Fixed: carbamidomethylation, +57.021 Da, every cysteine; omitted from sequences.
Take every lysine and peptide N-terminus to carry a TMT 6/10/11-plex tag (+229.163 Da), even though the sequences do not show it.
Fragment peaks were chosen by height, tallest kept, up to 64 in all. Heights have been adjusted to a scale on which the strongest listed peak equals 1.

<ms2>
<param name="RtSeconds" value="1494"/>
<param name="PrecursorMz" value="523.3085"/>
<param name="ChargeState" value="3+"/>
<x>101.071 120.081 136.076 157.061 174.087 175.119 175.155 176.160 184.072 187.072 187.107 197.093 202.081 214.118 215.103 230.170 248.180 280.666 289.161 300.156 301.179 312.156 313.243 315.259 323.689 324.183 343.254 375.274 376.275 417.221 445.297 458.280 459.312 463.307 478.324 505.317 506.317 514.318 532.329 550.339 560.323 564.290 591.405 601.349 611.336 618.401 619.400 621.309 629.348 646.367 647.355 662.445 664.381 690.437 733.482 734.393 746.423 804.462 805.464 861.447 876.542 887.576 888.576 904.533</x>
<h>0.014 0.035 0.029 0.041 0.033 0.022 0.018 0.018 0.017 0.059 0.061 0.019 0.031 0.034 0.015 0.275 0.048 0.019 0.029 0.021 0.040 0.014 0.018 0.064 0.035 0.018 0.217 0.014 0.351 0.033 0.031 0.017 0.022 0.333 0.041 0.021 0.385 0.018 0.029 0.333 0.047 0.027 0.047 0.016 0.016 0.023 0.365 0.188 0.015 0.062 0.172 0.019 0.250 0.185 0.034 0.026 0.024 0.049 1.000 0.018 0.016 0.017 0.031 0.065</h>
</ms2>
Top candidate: LYLADVNSSK
Probability: 0.99
Modifications: only the fixed ones
Chemical formula: C65[13C]8H120N14[15N]2O21
Backbone bonds with an ion: 9 of 9
Precursor neutral mass: 1566.904 Da
Residues whose order the peaks leave open: none
Fragment assignments: 376.275 is y1 +K; 463.307 is y2 +S; 550.339 is y3 +S; 664.381 is y4 +N; 343.254 is b1 +L; 506.317 is b2 +Y; 619.400 is b3 +L; 690.437 is b4 +A; 805.464 is b5 +D; 904.533 is b6 +V; 445.297 is y2-H2O; 532.329 is y3-H2O; 646.367 is y4-H2O; 647.355 is y4-NH3; 323.689 is y4-H2O++; 324.183 is y4-NH3++; 746.423 is y5-NH3; 861.447 is y6-NH3; 315.259 is a1; 478.324 is a2; 591.405 is a3; 662.445 is a4; 876.542 is a6; 174.087 is int. NS-CO; 184.072 is int. NS-H2O; 187.072 is int. AD; 187.107 is int. DV-CO; 202.081 is int. NS; 214.118 is int. VN; 215.103 is int. DV; 300.156 is int. LAD; 136.076 is Y immonium; 230.170 is cleaved tag

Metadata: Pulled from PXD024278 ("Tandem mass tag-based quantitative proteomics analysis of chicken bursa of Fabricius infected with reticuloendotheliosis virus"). The analysed material came from Gallus gallus. Recorded for this sample: strain: specific-pathogen-free chicken; material: bursa of Fabricius; fraction: 8. Digestion was done with trypsin. Precursors were fragmented using HCD; instrument: Q Exactive Plus.